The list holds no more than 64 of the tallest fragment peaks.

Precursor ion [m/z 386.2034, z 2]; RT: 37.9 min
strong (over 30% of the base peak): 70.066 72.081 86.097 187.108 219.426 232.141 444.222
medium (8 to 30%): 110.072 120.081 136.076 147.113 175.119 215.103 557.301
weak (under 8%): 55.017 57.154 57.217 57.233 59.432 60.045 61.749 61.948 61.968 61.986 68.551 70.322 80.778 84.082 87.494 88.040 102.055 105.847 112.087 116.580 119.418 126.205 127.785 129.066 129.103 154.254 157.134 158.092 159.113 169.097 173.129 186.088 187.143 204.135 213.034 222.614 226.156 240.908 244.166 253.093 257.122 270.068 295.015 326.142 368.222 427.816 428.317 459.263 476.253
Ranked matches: {"DVIPDGR": "very likely"}
PTMs: none
Chemical formula: C32H54N10O12
Monoisotopic mass: 770.3923 Da
Matched intensity: 58%
Bond coverage: 4 of 6
Protein match: Tripeptidyl-peptidase 2 (TppII, Q9V6K1)
Protein positions: 926-932
Observed mass: 770.392 Da
Explained peaks:
* 86.097 = immonium L/I
* 187.108 = a2
* 232.141 = y2
* 444.222 = y4
* 70.066 = immonium P
* 72.081 = immonium V
* 215.103 = b2
* 175.119 = y1
* 557.301 = y5
* 222.614 = y4^2
* 158.092 = y1-NH3
* 88.040 = a1
* 112.087 = immonium R-NH3

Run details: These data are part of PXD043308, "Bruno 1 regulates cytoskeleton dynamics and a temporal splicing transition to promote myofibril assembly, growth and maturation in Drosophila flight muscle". In terms of species, the sample is from Drosophila melanogaster. Sample conditions: material: flight muscle. Protease: trypsin. Instrument and fragmentation method: Q Exactive HF, HCD.